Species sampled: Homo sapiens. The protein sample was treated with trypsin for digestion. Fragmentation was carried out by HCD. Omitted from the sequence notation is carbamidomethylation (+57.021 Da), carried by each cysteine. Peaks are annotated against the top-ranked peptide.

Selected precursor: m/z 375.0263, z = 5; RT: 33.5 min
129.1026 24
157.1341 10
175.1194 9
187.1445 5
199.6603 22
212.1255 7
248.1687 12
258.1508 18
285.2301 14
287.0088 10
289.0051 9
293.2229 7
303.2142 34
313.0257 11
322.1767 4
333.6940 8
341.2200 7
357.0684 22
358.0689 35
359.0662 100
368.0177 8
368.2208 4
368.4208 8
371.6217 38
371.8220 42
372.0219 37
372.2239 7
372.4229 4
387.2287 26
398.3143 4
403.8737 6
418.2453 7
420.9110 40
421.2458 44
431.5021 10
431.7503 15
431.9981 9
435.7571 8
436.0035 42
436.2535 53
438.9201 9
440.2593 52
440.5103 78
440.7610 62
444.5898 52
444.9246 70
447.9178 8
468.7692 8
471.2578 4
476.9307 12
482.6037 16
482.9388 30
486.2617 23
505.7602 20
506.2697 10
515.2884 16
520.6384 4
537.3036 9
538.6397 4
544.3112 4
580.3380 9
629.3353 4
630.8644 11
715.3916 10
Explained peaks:
ion	m/z
y1	175.1194
y4^2	258.1508
a3	285.2301
y2	303.2142
prec-NH3^5	371.6217
prec-NH3^5 isotope	371.8220
prec-NH3^5 2nd isotope	372.0219
prec-NH3^5 3rd isotope	372.2239
y9^3	387.2287
y3	418.2453
y10^3	420.9110
b8-H2O^2	421.2458
y11^3	444.5898
y11^3 isotope	444.9246
y12^3	482.6037
y4	515.2884
y9^2	580.3380
y5	629.3353
y10^2	630.8644
Potential peptides:
1. LKALNATFRVKNPDKR: 99%
Modified residues: none
Formula: C83H143N27O22
Calculated monoisotopic mass: 1870.0901 Da
Bond coverage: 9 of 15
Observed mass: 1870.095 Da